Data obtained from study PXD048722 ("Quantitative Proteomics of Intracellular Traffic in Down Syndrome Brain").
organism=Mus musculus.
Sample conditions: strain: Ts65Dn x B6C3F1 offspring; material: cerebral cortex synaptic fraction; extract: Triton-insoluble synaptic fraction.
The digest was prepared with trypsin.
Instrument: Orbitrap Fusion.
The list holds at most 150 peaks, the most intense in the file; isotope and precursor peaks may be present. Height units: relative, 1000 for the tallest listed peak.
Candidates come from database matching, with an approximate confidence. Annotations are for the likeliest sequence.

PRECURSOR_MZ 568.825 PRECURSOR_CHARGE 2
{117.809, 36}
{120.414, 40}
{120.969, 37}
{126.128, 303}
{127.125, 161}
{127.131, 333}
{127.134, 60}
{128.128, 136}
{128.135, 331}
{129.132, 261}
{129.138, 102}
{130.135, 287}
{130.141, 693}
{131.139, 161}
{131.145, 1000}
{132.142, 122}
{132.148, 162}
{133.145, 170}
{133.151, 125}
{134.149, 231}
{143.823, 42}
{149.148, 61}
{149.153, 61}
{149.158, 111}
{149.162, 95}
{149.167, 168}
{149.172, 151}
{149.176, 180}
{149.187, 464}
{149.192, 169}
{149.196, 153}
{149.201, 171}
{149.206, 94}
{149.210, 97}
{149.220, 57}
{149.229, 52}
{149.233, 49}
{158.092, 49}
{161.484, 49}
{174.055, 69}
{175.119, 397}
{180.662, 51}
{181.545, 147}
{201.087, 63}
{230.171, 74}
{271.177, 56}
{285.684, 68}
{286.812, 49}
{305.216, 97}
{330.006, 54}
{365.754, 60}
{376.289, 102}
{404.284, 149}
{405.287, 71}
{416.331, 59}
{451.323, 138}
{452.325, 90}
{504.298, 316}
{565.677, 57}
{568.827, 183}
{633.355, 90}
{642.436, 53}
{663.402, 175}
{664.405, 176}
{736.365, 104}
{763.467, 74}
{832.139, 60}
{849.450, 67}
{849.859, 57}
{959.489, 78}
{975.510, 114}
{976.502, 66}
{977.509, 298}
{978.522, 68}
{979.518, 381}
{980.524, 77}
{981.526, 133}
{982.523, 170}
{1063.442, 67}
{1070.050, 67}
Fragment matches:
  175.119 y1
  504.298 y4
  404.284 b1
  633.355 b3
  736.365 b4
  849.450 b5
  158.092 y1-NH3
  271.177 y2-NH3
  376.289 a1
  568.827 p++
  305.216 tag ion
  126.128 tag reporter
  127.125 tag reporter
  127.131 tag reporter
  127.134 tag reporter
  128.128 tag reporter
  128.135 tag reporter
  129.132 tag reporter
  129.138 tag reporter
  130.135 tag reporter
  130.141 tag reporter
  131.139 tag reporter
  131.145 tag reporter
  132.142 tag reporter
  132.148 tag reporter
  133.145 tag reporter
  133.151 tag reporter
  134.149 tag reporter
  405.287 b1 M+1
Rank 1: [TMTpro]-VNDCILR (prob. 95%)
Formula: C42[13C]7H86N12[15N]2O14S | Calculated mass: 1135.6344 Da | Bond coverage: 5 of 6 | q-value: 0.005 | Order not fixed by the main ion series: N2-D3